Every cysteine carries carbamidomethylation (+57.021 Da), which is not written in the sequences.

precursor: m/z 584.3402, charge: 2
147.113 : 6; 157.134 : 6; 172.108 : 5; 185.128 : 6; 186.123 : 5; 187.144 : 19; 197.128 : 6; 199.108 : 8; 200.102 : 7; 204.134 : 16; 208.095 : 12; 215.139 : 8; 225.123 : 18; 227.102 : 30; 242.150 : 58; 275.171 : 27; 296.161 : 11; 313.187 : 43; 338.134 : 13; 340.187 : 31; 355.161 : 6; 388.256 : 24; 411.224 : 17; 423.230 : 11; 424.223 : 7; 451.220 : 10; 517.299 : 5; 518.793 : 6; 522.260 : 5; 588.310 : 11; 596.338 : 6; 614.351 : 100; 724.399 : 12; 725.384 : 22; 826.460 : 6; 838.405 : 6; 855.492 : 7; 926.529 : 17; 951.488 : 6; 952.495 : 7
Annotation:
147.113,y1+
204.134,y2+
275.171,y3+
388.256,y4+
517.299,y5+
614.351,y6+
855.492,y8+
926.529,y9+
242.150,b2+
313.187,b3+
186.123,y2-H2O+
596.338,y6-H2O+
724.399,y7-H2O+
725.384,y7-NH3+
518.793,y10-H2O++
225.123,b2-NH3+
296.161,b3-NH3+
157.134,int. AL-CO
172.108,int. QA-CO
185.128,int. AL
199.108,int. PE-CO
200.102,int. QA
227.102,int. PE
340.187,int. PEL
355.161,int. QPE
411.224,int. PELA
Peptide: IQALQPELAGK
How sure: firm, 99%
Mods: none
Elemental formula: C52H90N14O16
Share of listed intensity explained: 80%
Bond coverage: 8 of 10
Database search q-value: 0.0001
From protein: Polyadenylate-binding protein (MMYC01_207525, A0A175VW94)
Position in protein: 699-709
Taxon: Madurella mycetomatis
Observed mass: 1166.666 Da

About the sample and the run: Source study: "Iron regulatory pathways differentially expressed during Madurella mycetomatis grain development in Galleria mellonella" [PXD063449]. This sample is of Madurella mycetomatis origin. Protease: trypsin. Note that the data were acquired on Q Exactive with HCD fragmentation.